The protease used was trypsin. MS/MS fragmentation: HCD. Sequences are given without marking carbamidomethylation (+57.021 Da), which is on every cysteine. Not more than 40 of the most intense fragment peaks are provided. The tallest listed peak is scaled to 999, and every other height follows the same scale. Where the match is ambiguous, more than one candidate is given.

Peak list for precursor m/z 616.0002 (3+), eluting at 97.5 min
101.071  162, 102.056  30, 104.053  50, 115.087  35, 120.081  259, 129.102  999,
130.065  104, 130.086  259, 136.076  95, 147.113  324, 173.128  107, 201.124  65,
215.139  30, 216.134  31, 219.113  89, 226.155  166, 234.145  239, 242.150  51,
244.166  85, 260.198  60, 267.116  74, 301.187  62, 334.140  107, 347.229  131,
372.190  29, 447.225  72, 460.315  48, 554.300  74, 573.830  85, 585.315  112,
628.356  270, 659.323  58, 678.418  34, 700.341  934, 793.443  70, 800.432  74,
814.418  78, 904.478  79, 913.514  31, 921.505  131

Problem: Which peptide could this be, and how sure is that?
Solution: [Gln->pyro-Glu]-QFLGRDPKQDAFLLSK - almost certain

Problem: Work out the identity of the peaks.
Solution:
  101.071 Q immonium
  120.081 F immonium
  129.102 y1-H2O
  130.086 y1-NH3
  147.113 y1
  173.128 LS-CO internal
  201.124 LS internal
  216.134 y2-H2O
  219.113 AF internal
  226.155 PK internal
  234.145 y2
  334.140 DAF internal
  347.229 y3
  372.190 b3
  447.225 DAFL internal
  460.315 y4
  573.830 y10^2
  585.315 b5
  678.418 y6
  700.341 b6
  793.443 y7
  904.478 y8-NH3
  921.505 y8

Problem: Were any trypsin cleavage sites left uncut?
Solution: The chain stayed uncut after R5 and K8, which makes 2.